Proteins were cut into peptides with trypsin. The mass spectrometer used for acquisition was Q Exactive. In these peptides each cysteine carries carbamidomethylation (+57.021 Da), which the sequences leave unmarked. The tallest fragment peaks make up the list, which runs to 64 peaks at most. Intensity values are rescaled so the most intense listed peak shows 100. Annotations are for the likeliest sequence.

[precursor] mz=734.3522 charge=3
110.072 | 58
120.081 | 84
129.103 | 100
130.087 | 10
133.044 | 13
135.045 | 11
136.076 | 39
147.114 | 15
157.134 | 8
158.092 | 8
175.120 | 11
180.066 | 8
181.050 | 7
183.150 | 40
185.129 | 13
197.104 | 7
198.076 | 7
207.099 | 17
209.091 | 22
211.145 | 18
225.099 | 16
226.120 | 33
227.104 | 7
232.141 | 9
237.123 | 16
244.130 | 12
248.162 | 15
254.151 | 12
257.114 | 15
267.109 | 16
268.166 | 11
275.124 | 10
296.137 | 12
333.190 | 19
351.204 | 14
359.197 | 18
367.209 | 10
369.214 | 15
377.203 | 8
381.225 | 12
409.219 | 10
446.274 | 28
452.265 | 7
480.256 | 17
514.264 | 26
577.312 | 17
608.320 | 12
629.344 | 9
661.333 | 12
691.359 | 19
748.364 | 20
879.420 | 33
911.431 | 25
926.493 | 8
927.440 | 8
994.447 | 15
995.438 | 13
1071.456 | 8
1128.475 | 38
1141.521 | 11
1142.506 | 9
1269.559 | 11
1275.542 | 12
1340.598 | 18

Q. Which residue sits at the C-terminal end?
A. Lysine (K).

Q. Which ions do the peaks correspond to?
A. 147.11 y1, 248.16 y2, 377.20 y3, 514.26 y4, 661.33 y5, 748.36 y6, 911.43 y7, 1071.46 y8, 1128.48 y9, 1275.54 y10, 244.13 b2, 926.49 b9, 129.10 y1-H2O, 130.09 y1-NH3, 359.20 y3-H2O, 226.12 b2-H2O, 227.10 b2-NH3, 268.17 internal PLG, 369.21 internal PLGT, 110.07 H immonium, 120.08 F immonium, 133.04 C(cam) immonium, 136.08 Y immonium

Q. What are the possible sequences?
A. DKPLGTISNFGCYSFHETK 99%

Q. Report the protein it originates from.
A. TDP-4-keto-6-deoxy-D-glucose transaminase (HMPREF9195_00279, A0AA87NRI5, Treponema medium), residues 163 to 181.

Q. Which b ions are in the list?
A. b2 and b9.

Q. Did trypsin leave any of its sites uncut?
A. No, none.